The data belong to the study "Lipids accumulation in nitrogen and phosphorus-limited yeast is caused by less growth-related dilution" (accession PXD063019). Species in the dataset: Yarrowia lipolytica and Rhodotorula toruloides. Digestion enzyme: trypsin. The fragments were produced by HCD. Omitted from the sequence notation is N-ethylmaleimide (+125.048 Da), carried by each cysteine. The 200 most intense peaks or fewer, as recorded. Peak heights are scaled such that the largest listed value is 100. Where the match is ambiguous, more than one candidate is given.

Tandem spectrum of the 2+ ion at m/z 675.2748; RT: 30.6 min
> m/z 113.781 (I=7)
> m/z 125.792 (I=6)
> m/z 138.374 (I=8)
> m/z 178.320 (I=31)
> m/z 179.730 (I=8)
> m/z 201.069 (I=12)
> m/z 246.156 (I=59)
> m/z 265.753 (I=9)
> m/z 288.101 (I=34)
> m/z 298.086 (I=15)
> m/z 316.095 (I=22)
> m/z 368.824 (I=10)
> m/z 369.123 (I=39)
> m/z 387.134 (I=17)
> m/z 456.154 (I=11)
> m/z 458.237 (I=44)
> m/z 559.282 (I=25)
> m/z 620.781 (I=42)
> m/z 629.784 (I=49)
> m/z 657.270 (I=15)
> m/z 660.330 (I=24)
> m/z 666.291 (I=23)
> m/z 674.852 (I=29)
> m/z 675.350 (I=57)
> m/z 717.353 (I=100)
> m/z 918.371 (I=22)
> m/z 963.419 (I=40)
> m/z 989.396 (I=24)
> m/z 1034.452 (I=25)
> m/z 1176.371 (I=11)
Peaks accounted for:
- 288.101: a2
- 298.086: b2-H2O
- 316.095: b2
- 369.123: b3-H2O
- 387.134: b3
- 963.419: y8
- 989.396: b8
- 1034.452: y9
Putative IDs: {"SCAGEMEREVN": "65%"}
Observed mass: 1348.535 Da